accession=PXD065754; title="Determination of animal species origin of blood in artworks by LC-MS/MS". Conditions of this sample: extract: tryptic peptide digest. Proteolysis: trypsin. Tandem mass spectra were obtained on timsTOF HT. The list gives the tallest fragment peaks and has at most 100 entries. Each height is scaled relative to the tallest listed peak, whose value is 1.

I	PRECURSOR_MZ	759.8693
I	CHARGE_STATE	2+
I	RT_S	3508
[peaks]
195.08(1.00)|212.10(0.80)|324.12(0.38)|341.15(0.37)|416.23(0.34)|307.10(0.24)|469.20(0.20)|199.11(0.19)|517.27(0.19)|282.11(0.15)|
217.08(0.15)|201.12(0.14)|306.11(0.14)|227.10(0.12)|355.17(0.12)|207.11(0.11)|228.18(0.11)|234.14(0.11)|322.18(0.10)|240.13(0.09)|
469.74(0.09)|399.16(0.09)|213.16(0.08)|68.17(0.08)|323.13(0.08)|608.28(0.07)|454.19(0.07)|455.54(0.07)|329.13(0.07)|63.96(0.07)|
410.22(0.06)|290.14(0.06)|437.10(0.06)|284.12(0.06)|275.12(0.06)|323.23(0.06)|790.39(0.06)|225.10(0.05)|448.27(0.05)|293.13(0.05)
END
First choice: NPEGALFSWTPSGR (probable)
Mods: none
Formula: C68H99N19O21
Calculated mass: 1517.7263 Da
Intensity explained: 55%
Bond coverage: 6 of 13
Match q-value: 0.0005
Assignments: 195.08 [b2-NH3], 212.10 [b2], 227.10 [internal PE], 323.13 [b3-H2O], 324.12 [b3-NH3], 341.15 [b3], 416.23 [y4], 469.20 [b5], 517.27 [y5], 790.39 [y7]